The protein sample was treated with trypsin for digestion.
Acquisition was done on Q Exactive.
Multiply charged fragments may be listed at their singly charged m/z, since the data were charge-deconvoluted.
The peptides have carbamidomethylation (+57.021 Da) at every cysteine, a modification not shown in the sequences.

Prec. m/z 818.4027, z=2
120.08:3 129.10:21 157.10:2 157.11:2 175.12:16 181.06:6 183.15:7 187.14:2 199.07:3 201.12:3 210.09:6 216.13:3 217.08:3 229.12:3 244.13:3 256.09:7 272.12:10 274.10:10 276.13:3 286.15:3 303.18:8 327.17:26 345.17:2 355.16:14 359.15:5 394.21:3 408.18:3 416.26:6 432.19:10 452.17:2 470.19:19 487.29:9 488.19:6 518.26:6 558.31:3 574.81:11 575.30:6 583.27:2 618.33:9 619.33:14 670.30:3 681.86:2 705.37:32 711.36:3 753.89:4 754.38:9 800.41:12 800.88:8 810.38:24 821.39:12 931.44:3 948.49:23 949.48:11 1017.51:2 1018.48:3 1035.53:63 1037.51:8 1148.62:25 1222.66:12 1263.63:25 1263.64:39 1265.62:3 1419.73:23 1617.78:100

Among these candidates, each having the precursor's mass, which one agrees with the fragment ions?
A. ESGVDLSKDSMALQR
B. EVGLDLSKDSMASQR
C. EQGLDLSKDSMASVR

(A)
b and y ions with a match: 19 for A, 4 for B and 2 for C.

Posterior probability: 99%
Peak labels: 1035.53 y9, 1263.64 y11, 705.37 y6, 1148.62 y10, 1419.73 y13, 948.49 y8, 129.10 internal-GV-CO, 470.19 b5-H2O, 175.12 y1, 355.16 b4-H2O, 574.81 y10++, 272.12 internal-GVD, 274.10 b3, 487.29 y4, 303.18 y2, 256.09 b3-H2O, 518.26 y9++, 416.26 y3, 488.19 b5, 359.15 internal-SGVD, 753.89 y14++, 217.08 b2, 286.15 y2-NH3, 216.13 internal-SK, 1018.48 b10, 670.30 b7-H2O, 931.44 b9, 199.07 b2-H2O, 229.12 internal-DL, 201.12 internal-LS, 244.13 internal-KD, 157.10 internal-GV, 1017.51 y9-H2O, 681.86 y12++, 157.11 y1-H2O, 583.27 b6-H2O